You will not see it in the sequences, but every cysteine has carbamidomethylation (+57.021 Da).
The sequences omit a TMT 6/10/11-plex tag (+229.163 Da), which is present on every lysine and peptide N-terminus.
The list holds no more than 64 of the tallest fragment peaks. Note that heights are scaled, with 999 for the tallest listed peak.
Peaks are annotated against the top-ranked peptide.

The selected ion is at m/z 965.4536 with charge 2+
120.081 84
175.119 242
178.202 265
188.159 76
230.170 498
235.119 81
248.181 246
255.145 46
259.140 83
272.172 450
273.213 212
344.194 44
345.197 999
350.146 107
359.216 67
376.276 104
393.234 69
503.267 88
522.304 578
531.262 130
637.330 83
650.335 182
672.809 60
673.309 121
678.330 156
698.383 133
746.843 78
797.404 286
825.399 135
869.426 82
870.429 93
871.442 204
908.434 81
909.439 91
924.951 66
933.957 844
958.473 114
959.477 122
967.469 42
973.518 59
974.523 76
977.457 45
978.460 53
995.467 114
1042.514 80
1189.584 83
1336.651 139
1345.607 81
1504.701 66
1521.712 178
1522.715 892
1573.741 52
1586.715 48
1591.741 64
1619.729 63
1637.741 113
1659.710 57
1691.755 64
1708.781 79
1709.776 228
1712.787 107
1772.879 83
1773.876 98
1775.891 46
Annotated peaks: F immonium 120.081, y1 175.119, intact tag 230.170, y2-NH3 259.140, b1 345.197, internal-PHD 350.146, a3 503.267, y4 522.304, b3 531.262, y5 637.330, a4 650.335, b4 678.330, a5 797.404, b5 825.399, y7 871.442, b6-CH4SO 908.434, b6-CH4SO 13C 909.439, y8 958.473, y8 13C 959.477, b7-CH4SO 995.467, y13-CH4SO 1521.712
Leading candidate: N[Deamidated]GEFFM[Oxidation]SPHDFVTR (confidence 99%)
Elemental formula: C84[13C]4H125N20[15N]O26S
Theoretical neutral mass: 1928.8930 Da
Precursor mass error: -0.2 ppm
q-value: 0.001
Protein's organism: Mus musculus
Measured neutral mass: 1928.893 Da

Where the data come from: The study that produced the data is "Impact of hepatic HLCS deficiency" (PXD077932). The biological material was derived from Mus musculus. The sample: run type: fraction series; material: liver; genotype: Hlcs floxed; time: 24 h fasted; tmt mix: eGFP-injected control and iCre-injected Hlcs liver knockout; fraction: 15. Enzyme: trypsin. Precursors were fragmented using HCD; instrument: Orbitrap Fusion Lumos.